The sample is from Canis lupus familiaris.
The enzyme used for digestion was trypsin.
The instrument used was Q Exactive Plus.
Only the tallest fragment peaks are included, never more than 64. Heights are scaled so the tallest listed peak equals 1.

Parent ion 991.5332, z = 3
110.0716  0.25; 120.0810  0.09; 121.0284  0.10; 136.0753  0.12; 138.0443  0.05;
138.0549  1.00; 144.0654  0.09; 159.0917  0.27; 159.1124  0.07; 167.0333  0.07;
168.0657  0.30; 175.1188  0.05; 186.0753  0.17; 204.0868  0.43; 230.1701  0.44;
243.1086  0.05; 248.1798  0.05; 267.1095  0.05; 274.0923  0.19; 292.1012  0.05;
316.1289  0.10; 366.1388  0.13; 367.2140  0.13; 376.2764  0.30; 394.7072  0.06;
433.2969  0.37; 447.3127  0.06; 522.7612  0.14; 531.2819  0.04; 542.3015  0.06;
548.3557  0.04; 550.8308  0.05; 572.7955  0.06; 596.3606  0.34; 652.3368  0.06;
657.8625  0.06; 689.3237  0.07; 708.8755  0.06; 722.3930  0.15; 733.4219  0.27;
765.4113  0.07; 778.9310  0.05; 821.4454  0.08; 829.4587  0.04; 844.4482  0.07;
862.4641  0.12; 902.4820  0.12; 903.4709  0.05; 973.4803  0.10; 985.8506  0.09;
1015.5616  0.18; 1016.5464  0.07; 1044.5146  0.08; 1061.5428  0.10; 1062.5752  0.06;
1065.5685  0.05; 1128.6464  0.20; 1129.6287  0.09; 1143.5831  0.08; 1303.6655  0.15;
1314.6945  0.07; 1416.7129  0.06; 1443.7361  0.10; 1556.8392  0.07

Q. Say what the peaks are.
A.
- y1, 376.2764
- y2, 433.2969
- y3, 596.3606
- y4, 733.4219
- y4²⁺, 367.2140
- y5, 862.4641
- y7²⁺, 531.2819
- y9, 1303.6655
- y9²⁺, 652.3368
- y10²⁺, 708.8755
- y11²⁺, 765.4113
- b7, 902.4820
- b8, 1015.5616
- b9, 1128.6464
- b10²⁺, 657.8625
- b11²⁺, 722.3930
- b12, 1556.8392
- b12²⁺, 778.9310
- y5-H2O, 844.4482
- a2, 159.1124
- precursor-NH3³⁺, 985.8506
- int(NQ), 243.1086
- int(EH), 267.1095
- int(WE), 316.1289
- int(LIWE), 542.3015
- immonium H, 110.0716
- immonium Y, 136.0753
- immonium W, 159.0917
- whole tag, 230.1701

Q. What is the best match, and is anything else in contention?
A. SVGGK[TMT6plex]EDLIWELLNQAQEHYGK[TMT6plex] (0.99)

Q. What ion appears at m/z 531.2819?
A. Peak at m/z 531.2819, assigned y7²⁺: the last 7 residues (AQEHYGK), charge 2+.